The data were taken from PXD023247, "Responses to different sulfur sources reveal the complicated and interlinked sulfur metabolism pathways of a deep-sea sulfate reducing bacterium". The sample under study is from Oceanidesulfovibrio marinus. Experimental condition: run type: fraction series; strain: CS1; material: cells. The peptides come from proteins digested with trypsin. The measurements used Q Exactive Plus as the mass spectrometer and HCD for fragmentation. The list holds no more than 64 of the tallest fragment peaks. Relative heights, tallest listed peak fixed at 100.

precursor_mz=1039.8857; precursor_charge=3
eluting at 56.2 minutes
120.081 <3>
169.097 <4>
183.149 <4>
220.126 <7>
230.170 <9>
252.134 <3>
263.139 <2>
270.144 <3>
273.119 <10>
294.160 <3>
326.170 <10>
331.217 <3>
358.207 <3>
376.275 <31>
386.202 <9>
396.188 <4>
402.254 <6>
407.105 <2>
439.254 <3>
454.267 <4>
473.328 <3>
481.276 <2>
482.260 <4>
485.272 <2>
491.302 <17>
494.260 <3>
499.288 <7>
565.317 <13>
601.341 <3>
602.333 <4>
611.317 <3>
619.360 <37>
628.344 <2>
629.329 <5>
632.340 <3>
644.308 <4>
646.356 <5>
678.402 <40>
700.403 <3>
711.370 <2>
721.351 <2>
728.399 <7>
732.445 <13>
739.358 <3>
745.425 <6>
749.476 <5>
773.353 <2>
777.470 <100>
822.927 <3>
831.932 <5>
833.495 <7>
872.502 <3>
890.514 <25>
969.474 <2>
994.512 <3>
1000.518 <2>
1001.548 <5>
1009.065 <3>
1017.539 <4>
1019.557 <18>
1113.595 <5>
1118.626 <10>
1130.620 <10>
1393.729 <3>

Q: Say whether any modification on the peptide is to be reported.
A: Yes. To report: a TMT 6/10/11-plex tag on K28.

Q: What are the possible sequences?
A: {"TGNLLFVSGQLPIDPATGSMVEGTIQDK(tmt)": "confident, 99%"}

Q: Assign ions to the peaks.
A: imm F = 120.08, internal PA = 169.10, cleaved tag = 230.17, internal PAT-H2O = 252.13, internal PAT = 270.14, b3 = 273.12, internal PID = 326.17, a4 = 358.21, y1 = 376.28, b4 = 386.20, internal LPID = 439.25, b5-H2O = 481.28, b5-NH3 = 482.26, y2 = 491.30, internal PIDPA = 494.26, b5 = 499.29, y3-NH3 = 602.33, y3 = 619.36, b6-H2O = 628.34, b6-NH3 = 629.33, b6 = 646.36, b7-NH3 = 728.40, y4 = 732.45, b7 = 745.43, y14-H2O^2 = 822.93, y14^2 = 831.93, y5 = 833.50, y6-H2O = 872.50, y6 = 890.51, y17^2 = 994.51, b10-NH3 = 1000.52, y7-H2O = 1001.55, b10 = 1017.54, y7 = 1019.56, b11-NH3 = 1113.60, y8 = 1118.63, b11 = 1130.62, y11 = 1393.73

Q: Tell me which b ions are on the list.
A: b3, b4, b5, b6, b7, b10 and b11.

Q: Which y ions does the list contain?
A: y1, y2, y3, y4, y5, y6, y7, y8, y11, y14 and y17.

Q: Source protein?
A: RidA family protein (E8L03_07315, A0ABX6NDS1), residues 24 to 51; the same sequence is also encoded elsewhere (other genes: 1).

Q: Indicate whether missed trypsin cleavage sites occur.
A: No site was missed.